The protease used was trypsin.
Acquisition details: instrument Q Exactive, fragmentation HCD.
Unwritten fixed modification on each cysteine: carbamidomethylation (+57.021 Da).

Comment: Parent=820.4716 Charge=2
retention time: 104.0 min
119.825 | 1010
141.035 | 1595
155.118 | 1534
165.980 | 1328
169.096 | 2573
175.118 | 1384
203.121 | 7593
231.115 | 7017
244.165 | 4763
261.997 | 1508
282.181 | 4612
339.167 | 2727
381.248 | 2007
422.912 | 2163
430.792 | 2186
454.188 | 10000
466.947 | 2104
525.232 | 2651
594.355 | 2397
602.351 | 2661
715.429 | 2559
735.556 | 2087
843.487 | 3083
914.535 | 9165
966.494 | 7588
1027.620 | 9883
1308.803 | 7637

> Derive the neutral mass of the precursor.
The value is 1638.929 Da, the product of (m/z − 1.00728) and 2.

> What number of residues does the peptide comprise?
16 amino acid residues.

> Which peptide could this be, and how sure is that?
VMTPALLAQLSTGLPK [confident]

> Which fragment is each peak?
y2 +PK at 244.17; y6 at 602.35; y7 +L at 715.43; y8 +Q at 843.49; y9 +A at 914.54; y10 +L at 1027.62; y13 +PAL at 1308.80; b2 +VM at 231.12; a2 at 203.12; int(PA) at 169.10; int(PAL) at 282.18